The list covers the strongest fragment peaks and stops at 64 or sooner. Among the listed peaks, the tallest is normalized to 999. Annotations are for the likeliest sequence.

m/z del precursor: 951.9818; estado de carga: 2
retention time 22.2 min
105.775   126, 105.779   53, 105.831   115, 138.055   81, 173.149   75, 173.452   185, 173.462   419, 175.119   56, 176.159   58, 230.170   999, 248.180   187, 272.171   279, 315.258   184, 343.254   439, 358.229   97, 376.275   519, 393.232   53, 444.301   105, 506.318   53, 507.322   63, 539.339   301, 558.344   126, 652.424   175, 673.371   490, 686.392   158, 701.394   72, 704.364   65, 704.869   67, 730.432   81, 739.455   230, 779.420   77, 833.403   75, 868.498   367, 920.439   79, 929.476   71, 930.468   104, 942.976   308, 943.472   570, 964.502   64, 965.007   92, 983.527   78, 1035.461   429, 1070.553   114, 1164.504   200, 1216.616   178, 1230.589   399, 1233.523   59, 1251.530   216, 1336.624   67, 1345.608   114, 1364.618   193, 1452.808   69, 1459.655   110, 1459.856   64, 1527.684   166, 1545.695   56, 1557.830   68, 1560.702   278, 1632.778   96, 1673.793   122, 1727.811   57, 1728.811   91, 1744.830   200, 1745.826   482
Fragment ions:
376.275  y1
539.339  y2
652.424  y3
739.455  y4
868.498  y5
983.527  y6
1070.553  y7
1230.589  y8
1345.608  y9
1459.655  y10
1560.702  y11
343.254  b1
444.301  b2
558.344  b3
673.371  b4
833.403  b5
920.439  b6
1035.461  b7
1164.504  b8
1251.530  b9
1364.618  b10
1527.684  b11
1233.523  b9-H2O
315.258  a1
1336.624  a10
942.976  p-H2O²⁺
943.472  p-NH3²⁺
230.170  cleaved tag
Top hit: (+229.16)-LTNN(+0.98)C(+57.02)SDESLYK(+229.16)
Probability: 99%
Mods: a TMT 6/10/11-plex tag on the N-terminus, deamidation on N4, carbamidomethylation on C5 and a TMT 6/10/11-plex tag on K12
Chemical formula: C75[13C]8H133N17[15N]2O29S
Share of listed intensity explained: 64%
Backbone bonds with an ion: 11 of 11
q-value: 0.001
From protein: Sperm-associated microtubule inner protein 10 (SPMIP10, Q6ZNM6)
Residues: 14-25
Species: Homo sapiens
Precursor neutral mass: 1901.949 Da

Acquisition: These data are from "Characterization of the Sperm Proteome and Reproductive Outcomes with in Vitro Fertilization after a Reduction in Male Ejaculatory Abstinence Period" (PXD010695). The biological material was derived from Homo sapiens. Cleaved with trypsin. Instrument: Orbitrap Fusion; fragmentation: HCD.